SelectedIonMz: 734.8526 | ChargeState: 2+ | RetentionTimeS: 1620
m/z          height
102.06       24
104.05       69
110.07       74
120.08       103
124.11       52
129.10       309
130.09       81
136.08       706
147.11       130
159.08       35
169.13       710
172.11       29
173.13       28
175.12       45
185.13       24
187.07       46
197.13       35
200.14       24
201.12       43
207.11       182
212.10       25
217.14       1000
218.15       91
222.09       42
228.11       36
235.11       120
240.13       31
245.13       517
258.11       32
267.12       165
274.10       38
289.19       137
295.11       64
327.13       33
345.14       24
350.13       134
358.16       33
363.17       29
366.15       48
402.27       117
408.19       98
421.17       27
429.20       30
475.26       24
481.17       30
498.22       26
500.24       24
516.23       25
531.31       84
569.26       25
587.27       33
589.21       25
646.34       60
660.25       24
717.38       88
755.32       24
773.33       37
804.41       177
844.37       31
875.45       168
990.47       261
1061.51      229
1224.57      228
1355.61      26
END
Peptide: IMYADASADELAAK (high, 99%)
Mods: none
Monoisotopic mass: 1467.6915 Da
Mass error: -0.6 ppm
Bond coverage: 13 of 13
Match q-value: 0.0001
Precursor neutral mass: 1467.691 Da
Order not shown by the fragments: none
Fragment assignments:
m/z 147.11: y1
m/z 218.15: y2
m/z 289.19: y3
m/z 402.27: y4
m/z 531.31: y5
m/z 646.34: y6
m/z 717.38: y7
m/z 804.41: y8
m/z 875.45: y9
m/z 990.47: y10
m/z 1061.51: y11
m/z 1224.57: y12
m/z 1355.61: y13
m/z 245.13: b2
m/z 408.19: b3
m/z 129.10: y1-H2O
m/z 130.09: y1-NH3
m/z 200.14: y2-H2O
m/z 201.12: y2-NH3
m/z 217.14: a2
m/z 159.08: internal AS
m/z 185.13: internal LA
m/z 187.07: internal AD
m/z 207.11: internal YA-CO
m/z 235.11: internal YA
m/z 258.11: internal ADA
m/z 267.12: internal MY-CO
m/z 274.10: internal DAS
m/z 295.11: internal MY
m/z 345.14: internal ADAS
m/z 350.13: internal YAD
m/z 358.16: internal DEL
m/z 366.15: internal MYA
m/z 421.17: internal YADA
m/z 429.20: internal ADEL
m/z 481.17: internal MYAD
m/z 102.06: immonium E
m/z 104.05: immonium M
m/z 136.08: immonium Y

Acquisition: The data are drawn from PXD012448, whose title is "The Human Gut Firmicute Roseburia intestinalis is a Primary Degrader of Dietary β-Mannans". The material is from Roseburia intestinalis L1-82. The sample: strain: L1-82; genome: PRJNA30005; medium: YCFA with 0.5% glucose; time: mid-exponential phase. Proteins were digested with trypsin. The spectra come from Q Exactive, and fragmentation was by HCD.